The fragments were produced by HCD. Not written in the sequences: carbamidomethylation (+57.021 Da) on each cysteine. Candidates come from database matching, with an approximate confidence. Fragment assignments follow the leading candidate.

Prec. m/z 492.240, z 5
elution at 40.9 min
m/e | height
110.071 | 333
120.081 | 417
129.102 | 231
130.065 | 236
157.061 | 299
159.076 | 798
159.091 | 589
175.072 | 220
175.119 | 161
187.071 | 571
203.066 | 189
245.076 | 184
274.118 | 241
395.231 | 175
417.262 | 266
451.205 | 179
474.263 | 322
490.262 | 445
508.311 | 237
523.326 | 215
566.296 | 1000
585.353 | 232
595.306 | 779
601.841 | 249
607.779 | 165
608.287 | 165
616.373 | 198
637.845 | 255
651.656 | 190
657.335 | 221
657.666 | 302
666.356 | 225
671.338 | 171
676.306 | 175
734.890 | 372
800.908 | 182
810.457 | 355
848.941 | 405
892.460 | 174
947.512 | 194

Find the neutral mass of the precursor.
2456.164 Da, which is the difference m/z − 1.00728 multiplied by 5.

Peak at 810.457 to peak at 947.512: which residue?
For a gap of 137.055, the match is histidine (H), with residue mass 137.059.

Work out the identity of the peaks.
175.119 y1, 616.373 y5, 810.457 y7, 947.512 y8, 474.263 y8^2, 601.841 y11^2, 666.356 y12^2, 734.890 y13^2, 490.262 y13^3, 848.941 y15^2, 566.296 y15^3, 892.460 y16^2, 595.306 y16^3, 657.335 y17^3, 187.071 b2, 159.076 a2, 175.072 SD-CO internal, 203.066 SD internal, 274.118 WS internal, 110.071 Imm-H, 159.091 Imm-W, 657.666 y17^3 isotope

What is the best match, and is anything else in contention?
DAVSDWSPMHEAAIHGHQLSLR (99%)

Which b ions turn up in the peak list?
b2.

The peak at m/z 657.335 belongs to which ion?
Assignment for m/z 657.335: y17^3, i.e. the last 17 residues (WSPMHEAAIHGHQLSLR), charge 3+.

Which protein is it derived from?
Ankyrin repeat and SOCS box protein 9 (ASB9, Q96DX5), residues 32 to 53.

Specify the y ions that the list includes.
y1, y5, y7, y8, y11, y12, y13, y15, y16 and y17.